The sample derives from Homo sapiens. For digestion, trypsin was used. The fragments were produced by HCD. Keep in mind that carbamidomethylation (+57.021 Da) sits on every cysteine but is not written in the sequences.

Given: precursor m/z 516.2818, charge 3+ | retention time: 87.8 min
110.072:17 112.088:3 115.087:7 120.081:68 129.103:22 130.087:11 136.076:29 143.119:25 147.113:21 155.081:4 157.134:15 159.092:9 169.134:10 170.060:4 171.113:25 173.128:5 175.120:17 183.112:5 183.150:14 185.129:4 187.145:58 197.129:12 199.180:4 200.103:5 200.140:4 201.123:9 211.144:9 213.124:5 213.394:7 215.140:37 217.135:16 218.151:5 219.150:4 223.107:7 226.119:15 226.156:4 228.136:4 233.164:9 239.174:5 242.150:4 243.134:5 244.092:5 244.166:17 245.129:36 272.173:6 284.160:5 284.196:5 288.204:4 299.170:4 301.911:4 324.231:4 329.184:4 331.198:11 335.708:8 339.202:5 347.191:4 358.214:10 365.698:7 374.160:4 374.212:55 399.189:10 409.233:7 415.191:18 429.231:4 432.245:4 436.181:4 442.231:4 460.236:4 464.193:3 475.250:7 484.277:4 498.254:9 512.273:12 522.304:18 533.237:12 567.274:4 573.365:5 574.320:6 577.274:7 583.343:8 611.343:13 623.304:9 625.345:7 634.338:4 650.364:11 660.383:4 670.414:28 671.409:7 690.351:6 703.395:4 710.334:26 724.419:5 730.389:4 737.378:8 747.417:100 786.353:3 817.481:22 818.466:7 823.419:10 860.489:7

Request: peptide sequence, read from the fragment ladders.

The precursor ion (m/z 516.2818, charge 3+) has a neutral mass of 1545.824 Da.

y ions in order from the C-terminus, measured from water plus a proton (19.018):
y1 147.113: +128.095 = K
y2 244.166: +97.053 = P
y3 331.198: +87.032 = S
y4 460.236: +129.038 = E
y5 623.304: +163.068 = Y
y6 710.334: +87.030 = S
y7 823.419: +113.085 = L/I
From the final y ion to the full peptide (MH+): 723.41 = an unresolved gap

b ladder from the N-terminus, baseline proton = 1.007:
b2 197.129: +196.122 = maybe P + V; order not shown
b? 498.254: +301.125 = maybe D + W; order not shown
b? 611.343: +113.089 = L/I
b? 724.419: +113.076 = L/I

What the steps support is (196.122 Da)(301.125 Da)LLLSYESPK; they leave the rest open. Any L could be I.

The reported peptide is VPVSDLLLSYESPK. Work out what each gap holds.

The gap of 196.122 is VP, calculated 196.121.
The gap of 301.125 is VSD, calculated 301.127.
Whole peptide: calculated 1545.829 Da, measured 1545.824.

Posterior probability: 0.99
Matched peaks: [(136.076, "Y immonium"), (710.334, "y6"), (129.103, "y1-H2O"), (147.113, "y1"), (244.166, "y2"), (611.343, "b6"), (197.129, "b2"), (331.198, "y3"), (130.087, "y1-NH3"), (169.134, "a2"), (823.419, "y7"), (498.254, "b5"), (623.304, "y5"), (583.343, "a6"), (724.419, "b7"), (442.231, "y4-H2O"), (226.156, "y2-H2O"), (460.236, "y4")]
Another precursor seems to contribute: TLFPLIEAK, 2+, precursor 516.31. Ions: b2 215.140, y2 218.151, y3 347.191, y5 573.365, y6 670.414, y7 817.481